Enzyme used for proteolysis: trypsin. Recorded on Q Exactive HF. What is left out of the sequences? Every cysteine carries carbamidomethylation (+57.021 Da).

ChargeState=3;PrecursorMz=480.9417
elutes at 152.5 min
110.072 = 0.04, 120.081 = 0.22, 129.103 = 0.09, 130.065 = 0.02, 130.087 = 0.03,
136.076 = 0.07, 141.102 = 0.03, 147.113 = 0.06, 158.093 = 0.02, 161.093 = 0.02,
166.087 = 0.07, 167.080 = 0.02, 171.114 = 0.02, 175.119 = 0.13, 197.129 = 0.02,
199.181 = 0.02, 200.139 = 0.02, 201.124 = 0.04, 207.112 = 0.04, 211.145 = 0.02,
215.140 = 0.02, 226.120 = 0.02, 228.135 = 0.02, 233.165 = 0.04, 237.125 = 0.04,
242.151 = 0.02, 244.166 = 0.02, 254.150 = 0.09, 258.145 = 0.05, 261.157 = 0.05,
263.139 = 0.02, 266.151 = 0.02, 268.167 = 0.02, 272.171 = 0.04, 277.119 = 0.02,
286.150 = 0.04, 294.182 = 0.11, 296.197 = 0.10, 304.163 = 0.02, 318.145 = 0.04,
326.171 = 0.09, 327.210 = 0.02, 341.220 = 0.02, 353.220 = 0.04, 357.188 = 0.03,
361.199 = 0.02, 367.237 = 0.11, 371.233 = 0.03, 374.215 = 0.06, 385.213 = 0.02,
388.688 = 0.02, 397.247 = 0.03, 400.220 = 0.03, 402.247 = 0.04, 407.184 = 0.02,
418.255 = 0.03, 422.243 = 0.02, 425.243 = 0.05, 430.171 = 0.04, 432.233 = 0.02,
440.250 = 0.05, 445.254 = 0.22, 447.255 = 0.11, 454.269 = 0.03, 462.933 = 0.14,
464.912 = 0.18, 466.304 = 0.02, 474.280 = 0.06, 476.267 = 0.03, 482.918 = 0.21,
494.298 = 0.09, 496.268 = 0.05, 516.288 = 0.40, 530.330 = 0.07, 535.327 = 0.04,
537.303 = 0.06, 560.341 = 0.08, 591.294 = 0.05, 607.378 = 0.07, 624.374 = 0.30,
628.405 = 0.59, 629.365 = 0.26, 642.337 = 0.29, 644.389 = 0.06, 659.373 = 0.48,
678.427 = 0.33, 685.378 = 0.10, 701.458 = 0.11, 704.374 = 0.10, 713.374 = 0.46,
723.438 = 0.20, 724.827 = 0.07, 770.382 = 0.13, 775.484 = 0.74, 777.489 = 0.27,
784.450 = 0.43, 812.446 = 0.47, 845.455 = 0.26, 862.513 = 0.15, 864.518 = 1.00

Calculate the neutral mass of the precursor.
M = (m/z − 1.00728) × 3 = 1439.803 Da.

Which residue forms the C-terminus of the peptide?
Arginine, symbol R.

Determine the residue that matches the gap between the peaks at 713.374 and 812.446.
That is a gap of 99.072, so it matches valine (V) (residue mass 99.068).

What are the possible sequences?
#1 LRGWEAVLAAAQR (0.99)

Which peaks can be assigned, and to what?
158.093 y1-NH3+ | 175.119 y1+ | 286.150 y2-NH3+ | 327.210 b3+ | 357.188 b6++ | 374.215 y3+ | 445.254 y4+ | 454.269 b8-H2O++ | 496.268 b4-NH3+ | 516.288 y5+ | 629.365 y6+ | 642.337 b5+ | 685.378 a6+ | 713.374 b6+ | 784.450 a7+ | 812.446 b7+

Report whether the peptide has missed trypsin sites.
Yes, 1; the enzyme did not cut after R2.

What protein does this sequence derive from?
Reticulophagy regulator 2 (RETREG2, Q8NC44, Homo sapiens), residues 60 to 72.

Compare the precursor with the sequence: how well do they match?
m/z calculated: 480.9405. Resulting error: +2.5 ppm.

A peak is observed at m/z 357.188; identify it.
The peak at m/z 357.188 is b6++: the first 6 residues (LRGWEA), charge 2+.